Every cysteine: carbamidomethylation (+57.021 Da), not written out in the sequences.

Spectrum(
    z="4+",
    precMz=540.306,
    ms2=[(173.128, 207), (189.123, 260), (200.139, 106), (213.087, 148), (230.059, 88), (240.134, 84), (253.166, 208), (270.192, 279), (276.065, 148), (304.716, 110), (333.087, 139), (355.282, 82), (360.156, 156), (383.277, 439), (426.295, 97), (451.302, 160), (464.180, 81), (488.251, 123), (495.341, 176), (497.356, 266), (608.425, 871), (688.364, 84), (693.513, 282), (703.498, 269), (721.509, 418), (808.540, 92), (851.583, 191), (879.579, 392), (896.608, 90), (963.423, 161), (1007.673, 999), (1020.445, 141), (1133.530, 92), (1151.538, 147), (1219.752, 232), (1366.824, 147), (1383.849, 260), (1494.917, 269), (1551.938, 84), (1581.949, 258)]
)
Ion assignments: 189.123 y2 +GL, 464.180 y4 +CD, 1151.538 y10, 270.192 b2 +IR, 383.277 b3 +L, 608.425 b5 +PK, 304.716 b5^2+, 721.509 b6 +I, 808.540 b7 +S, 879.579 b8 +A, 1007.673 b9 +K, 1219.752 b11 +PD, 1366.824 b12 +F, 1494.917 b13 +K, 1581.949 b14 +S, 1133.530 y10-H2O, 253.166 b2-NH3, 703.498 b6-H2O, 355.282 a3, 693.513 a6, 851.583 a8, 200.139 AK internal, 213.087 PD internal, 276.065 CD internal, 333.087 CDG internal, 360.156 PDF internal, 488.251 KPDF internal, 495.341 RLPK internal, 688.364 PDFKSI internal
Proposed sequence: IRLPKISAKPDFKSICDGL, 99%
PTMs: only the fixed ones
Theoretical neutral mass: 2157.1980 Da
Explained intensity: 81%
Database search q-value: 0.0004
Source protein: Probable arginine kinase F46H5.3 (F46H5.3, Q10454)
Location: 326-344
Neutral mass: 2157.195 Da

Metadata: Organism of origin: Caenorhabditis elegans. Recorded for this sample: strain: syp-4::ha(ie29); gfp::cosa-1(meIs8); genotype: HA-tagged SYP-4, GFP-tagged COSA-1; material: meiotic nuclei from germline; time: young adult (48 hours after L1); medium: peptone-enriched nematode growth medium with E. coli OP50; treatment: bait: anti-HA antibody (SYP-4::HA); extract: anti-HA immunoprecipitation, in-gel digestion. The peptides come from proteins digested with chymotrypsin.